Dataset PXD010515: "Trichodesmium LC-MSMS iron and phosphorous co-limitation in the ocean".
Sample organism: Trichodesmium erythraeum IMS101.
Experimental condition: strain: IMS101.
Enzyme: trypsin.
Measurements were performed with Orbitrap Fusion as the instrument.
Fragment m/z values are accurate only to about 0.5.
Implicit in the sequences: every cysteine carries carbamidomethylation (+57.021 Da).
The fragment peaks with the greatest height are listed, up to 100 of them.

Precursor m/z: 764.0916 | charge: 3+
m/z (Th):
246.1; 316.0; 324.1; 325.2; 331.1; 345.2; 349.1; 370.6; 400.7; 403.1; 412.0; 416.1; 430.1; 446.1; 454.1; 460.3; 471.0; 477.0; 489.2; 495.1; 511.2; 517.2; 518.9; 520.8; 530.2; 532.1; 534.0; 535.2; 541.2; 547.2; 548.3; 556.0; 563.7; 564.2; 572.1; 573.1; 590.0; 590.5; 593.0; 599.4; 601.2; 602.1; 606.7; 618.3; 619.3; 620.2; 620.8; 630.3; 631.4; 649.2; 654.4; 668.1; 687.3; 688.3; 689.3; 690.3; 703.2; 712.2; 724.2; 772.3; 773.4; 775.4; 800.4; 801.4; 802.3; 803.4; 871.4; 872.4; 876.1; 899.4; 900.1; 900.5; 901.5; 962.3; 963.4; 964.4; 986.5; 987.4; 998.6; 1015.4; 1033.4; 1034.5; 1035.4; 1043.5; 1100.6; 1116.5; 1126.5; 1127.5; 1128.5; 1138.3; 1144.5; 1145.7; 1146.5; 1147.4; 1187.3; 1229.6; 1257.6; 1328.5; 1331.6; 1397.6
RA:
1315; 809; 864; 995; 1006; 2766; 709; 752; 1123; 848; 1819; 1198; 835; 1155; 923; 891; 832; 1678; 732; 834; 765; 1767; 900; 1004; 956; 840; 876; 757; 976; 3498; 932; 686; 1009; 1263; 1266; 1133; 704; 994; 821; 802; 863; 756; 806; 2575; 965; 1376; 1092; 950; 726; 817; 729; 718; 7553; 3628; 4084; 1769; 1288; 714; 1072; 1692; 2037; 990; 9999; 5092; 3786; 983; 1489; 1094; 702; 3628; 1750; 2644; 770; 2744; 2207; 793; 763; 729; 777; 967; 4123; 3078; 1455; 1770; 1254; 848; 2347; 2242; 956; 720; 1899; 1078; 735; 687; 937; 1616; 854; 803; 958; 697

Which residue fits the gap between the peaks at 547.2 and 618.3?
They sit 71.1 apart, and that matches alanine (A) (residue mass 71.0).

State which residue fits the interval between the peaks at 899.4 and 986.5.
Peak-to-peak difference 87.1; matches serine (S), residue mass 87.0.

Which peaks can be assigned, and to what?
y3 = 331.1; y4 = 460.3; y5 = 547.2; y6 = 618.3; y7 = 689.3; y7^2+ = 345.2; y9 = 962.3; y10 = 1033.4; b5 = 517.2; b6 = 630.3; b7 = 687.3; b8 = 800.4; b8^2+ = 400.7; b9 = 899.4; b10 = 986.5; b11 = 1043.5; b12 = 1144.5; b13 = 1257.6; y6-NH3 = 601.2; y10-H2O = 1015.4; b12-H2O = 1126.5; a5 = 489.2; a9 = 871.4; y5 13C = 548.3; y6 13C = 619.3; b7 13C = 688.3; y7 13C = 690.3; y10 13C = 1034.5; b12 13C = 1145.7

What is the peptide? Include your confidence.
RGFGVLGIVSGTLACLAASEAIK 99%

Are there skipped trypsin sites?
1: after R1.

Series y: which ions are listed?
y3, y4, y5, y6, y7, y9 and y10.